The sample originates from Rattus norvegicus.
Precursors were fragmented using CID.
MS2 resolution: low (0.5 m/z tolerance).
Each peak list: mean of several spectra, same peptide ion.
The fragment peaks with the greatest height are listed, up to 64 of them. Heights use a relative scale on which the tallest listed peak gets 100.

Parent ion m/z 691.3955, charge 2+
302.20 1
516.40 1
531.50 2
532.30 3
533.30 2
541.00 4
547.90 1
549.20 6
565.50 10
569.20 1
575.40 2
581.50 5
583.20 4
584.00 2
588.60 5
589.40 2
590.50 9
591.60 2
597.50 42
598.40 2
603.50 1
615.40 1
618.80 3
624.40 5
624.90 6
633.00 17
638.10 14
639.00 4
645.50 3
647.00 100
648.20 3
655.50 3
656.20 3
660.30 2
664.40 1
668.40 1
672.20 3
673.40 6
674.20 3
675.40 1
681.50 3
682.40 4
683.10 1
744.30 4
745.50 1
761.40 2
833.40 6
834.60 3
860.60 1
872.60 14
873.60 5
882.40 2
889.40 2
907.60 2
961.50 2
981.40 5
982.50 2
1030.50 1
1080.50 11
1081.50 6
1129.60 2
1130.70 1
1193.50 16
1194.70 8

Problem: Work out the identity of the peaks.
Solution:
647.00	b(12)(2+)
597.50	b(11)(2+)
1193.50	b(11)
1080.50	b(10)
1194.70	b(11) M+1
833.40	y(8)
549.20	b(5)
1081.50	b(10) M+1
981.40	b(9)
682.40	precursor-H2O(2+)
834.60	y(8) M+1
982.50	b(9) M+1
882.40	b(8)

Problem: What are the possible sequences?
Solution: YSGLQPHVVVLVA
Posterior probability: 0.99
Other contenders: none

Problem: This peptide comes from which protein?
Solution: C-1-tetrahydrofolate synthase, cytoplasmic (Mthfd1, P27653), residues 687 to 699.

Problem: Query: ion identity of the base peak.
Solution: m/z 647.00: b(12)(2+), the first 12 residues (YSGLQPHVVVLV), charge 2+.

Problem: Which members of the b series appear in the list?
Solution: b5, b8, b9, b10, b11 and b12.

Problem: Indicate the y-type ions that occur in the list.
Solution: y8.